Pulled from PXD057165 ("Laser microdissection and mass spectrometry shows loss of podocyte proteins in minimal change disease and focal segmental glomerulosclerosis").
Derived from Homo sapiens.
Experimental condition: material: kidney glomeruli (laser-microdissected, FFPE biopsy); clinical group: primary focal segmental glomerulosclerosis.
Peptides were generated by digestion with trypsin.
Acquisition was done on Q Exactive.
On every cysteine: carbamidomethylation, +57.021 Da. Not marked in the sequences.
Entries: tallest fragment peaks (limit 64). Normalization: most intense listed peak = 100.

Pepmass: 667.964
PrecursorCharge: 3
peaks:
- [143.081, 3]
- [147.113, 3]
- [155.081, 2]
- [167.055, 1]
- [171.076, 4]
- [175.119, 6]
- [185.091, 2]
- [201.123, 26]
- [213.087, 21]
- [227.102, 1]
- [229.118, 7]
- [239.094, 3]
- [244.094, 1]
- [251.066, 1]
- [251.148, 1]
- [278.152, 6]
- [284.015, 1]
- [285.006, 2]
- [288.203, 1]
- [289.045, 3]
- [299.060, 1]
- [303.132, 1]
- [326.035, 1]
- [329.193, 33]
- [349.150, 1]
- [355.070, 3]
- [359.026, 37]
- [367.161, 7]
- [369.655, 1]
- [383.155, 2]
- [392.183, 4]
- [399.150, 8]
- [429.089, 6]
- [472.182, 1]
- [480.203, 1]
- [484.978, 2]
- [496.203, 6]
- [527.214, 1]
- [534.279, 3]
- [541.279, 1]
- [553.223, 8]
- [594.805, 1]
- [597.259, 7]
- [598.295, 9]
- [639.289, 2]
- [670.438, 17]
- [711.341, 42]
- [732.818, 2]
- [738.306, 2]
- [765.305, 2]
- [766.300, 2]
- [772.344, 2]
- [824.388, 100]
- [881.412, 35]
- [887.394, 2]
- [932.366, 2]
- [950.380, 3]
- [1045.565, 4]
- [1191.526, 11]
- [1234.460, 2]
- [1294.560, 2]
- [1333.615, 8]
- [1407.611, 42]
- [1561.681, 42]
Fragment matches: 143.081: int P(ox)G-CO, 155.081: int GP, 171.076: int P(ox)G, 175.119: y1, 185.091: int PD-CO, 201.123: a2, 213.087: int PD, 227.102: int P(ox)P(ox), 229.118: b2, 244.094: int DQ, 329.193: y3, 367.161: int PDGP, 383.155: int PDP(ox)G, 496.203: int P(ox)P(ox)GPD, 541.279: y5, 553.223: int P(ox)GPP(ox)GD, 598.295: y6, 711.341: y7, 772.344: y16-H2O^2+, 824.388: y8, 881.412: y9, 887.394: y18^2+, 1294.560: y13, 1561.681: y16
Proposed sequence: DIPDP(ox)GPP(ox)GDQGP(ox)P(ox)GPDGPR
Confidence in the match: 0.45
Competing matches: DIPDPGP(ox)P(ox)GDQGP(ox)P(ox)GPDGPR (0.30)
The fragments leave the site open.
Measured neutral mass: 2000.870 Da